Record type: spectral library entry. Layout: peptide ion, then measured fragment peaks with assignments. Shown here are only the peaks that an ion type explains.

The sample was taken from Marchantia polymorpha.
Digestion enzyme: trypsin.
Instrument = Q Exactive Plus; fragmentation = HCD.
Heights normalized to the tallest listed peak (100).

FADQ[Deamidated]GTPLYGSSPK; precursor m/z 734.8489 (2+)
[848.449,100] "y8"
[120.081,85] "Imm-F"
[191.117,47] "a2"
[1006.519,34] "y10"
[334.139,34] "b3"
[219.112,32] "b2"
[1250.589,31] "y12"
[475.248,19] "y5"
[638.316,18] "y6"
[245.076,16] "int DQ[Deamidated]"
[949.495,14] "y9"
[244.165,12] "y2"
[1135.558,12] "y11"
[331.197,8] "y3"
[136.075,7] "Imm-Y"
[988.514,7] "y10-H2O"
[147.113,6] "y1"
[1321.624,6] "y13"
[302.097,6] "int DQ[Deamidated]G"
[603.237,6] "b6-H2O"
[616.790,6] "y12-H2O(2+)"
[187.071,6] "int AD"
[424.728,5] "y8(2+)"
[217.081,5] "int DQ[Deamidated]-CO"
[605.291,5] "int PLYGSS"
[751.394,5] "y7"
[129.102,4] "y1-H2O"
[725.844,4] "precursor-H2O(2+)"
[418.228,4] "y4"
[130.086,4] "y1-NH3"
[403.145,4] "int DQ[Deamidated]GT"
[621.254,4] "b6"
[211.144,3] "int PL"
[316.110,3] "int ADQ[Deamidated]"
[159.076,3] "int GT"
[652.315,3] "y13-H2O(2+)"
Chance of being right: 99%

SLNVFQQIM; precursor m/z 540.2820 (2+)
[150.058,100] "y1"
[173.128,81] "a2"
[315.165,45] "b3"
[201.123,39] "b2"
[414.232,30] "b4"
[104.053,29] "Imm-M"
[120.081,28] "Imm-F"
[404.192,26] "int FQQ"
[101.071,25] "Imm-Q"
[276.133,24] "int FQ"
[263.142,23] "y2"
[386.238,17] "a4"
[561.303,17] "b5"
[186.123,15] "int NV-CO"
[257.124,15] "int QQ"
[373.189,14] "y3-H2O"
[214.118,13] "int NV"
[517.275,11] "int FQQI"
[817.413,9] "b7"
[689.357,8] "b6"
[503.262,7] "int VFQQ"
[543.287,7] "b5-H2O"
[242.149,7] "int QI"
[501.246,7] "y4-H2O"
[361.187,6] "int NVF"
[375.201,6] "int VFQ"
[327.201,6] "int LNV"
Chance of being right: 99%

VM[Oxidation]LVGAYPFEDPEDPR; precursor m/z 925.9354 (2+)
[272.171,100] "y2"
[1101.482,35] "y9"
[247.110,33] "b2"
[360.194,32] "b3"
[613.293,23] "y5"
[1392.603,20] "y12"
[1264.548,12] "y10"
[587.320,7] "b6"
[1491.667,6] "y13"
[431.268,6] "a4"
[175.118,5] "y1"
[459.261,5] "b4"
[750.383,5] "b7"
[686.386,4] "b7-CH4SO"
[1604.756,4] "y14"
[523.324,4] "b6-CH4SO"
[1335.579,4] "y11"
[261.126,4] "int M[Oxidation]L"
[120.080,4] "Imm-F"
[559.330,3] "a6"
[136.076,3] "Imm-Y"
[728.318,3] "y6"
[722.389,3] "a7"
[183.112,2] "b2-CH4SO"
[296.196,2] "b3-CH4SO"
[228.134,2] "int VGA"
[489.198,2] "int PFED"
[185.164,2] "int LV-CO"
[341.216,2] "int LVGA"
[417.215,2] "int M[Oxidation]LVG"
[332.199,2] "a3"
[391.197,1] "int VGAY"
[857.361,1] "y7"
[233.132,1] "int M[Oxidation]L-CO"
[213.159,1] "int LV"
[389.183,1] "int GAYP"
Chance of being right: 99%

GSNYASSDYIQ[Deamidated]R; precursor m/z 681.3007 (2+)
[940.436,100] "y8"
[869.397,93] "y7"
[175.119,31] "y1"
[259.104,28] "b3"
[782.364,24] "y6"
[1103.500,23] "y9"
[580.309,21] "y4"
[136.075,15] "Imm-Y"
[241.092,10] "b3-H2O"
[922.424,8] "y8-H2O"
[695.332,7] "y5"
Chance of being right: 95%